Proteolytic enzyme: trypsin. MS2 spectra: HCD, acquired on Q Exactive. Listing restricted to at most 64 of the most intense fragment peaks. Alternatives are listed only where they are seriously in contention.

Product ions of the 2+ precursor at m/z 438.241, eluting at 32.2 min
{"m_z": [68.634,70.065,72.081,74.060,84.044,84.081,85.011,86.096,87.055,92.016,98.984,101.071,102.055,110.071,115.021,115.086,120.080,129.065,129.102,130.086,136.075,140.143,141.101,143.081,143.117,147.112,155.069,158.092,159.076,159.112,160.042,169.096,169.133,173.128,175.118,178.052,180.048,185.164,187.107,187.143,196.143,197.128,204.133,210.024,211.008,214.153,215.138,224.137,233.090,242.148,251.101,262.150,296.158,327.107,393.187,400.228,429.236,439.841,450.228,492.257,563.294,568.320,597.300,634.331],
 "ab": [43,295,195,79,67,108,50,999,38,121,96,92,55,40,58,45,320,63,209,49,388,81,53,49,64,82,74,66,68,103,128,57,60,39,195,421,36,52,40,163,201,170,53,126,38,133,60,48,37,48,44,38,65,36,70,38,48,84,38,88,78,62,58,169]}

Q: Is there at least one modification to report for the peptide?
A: The answer is no.

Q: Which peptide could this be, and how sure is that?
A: {"QIAAVMSR": "99%"}

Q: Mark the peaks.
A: [(86.096, "imm(L/I)"), (175.118, "y1"), (72.081, "imm(V)"), (634.331, "y6"), (214.153, "a2"), (101.071, "a1"), (492.257, "y4"), (563.294, "y5"), (393.187, "y3"), (84.044, "imm(Q-NH3)"), (158.092, "y1-NH3"), (296.158, "b3-NH3"), (597.300, "b6-NH3"), (242.148, "b2"), (224.137, "b2-H2O"), (429.236, "prec-H2O++"), (262.150, "y2")]

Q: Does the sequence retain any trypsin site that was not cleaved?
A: There are none.

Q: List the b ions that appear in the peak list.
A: b2.

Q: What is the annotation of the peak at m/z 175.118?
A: Peak at m/z 175.118, assigned y1: the last residue (R), charge 1+.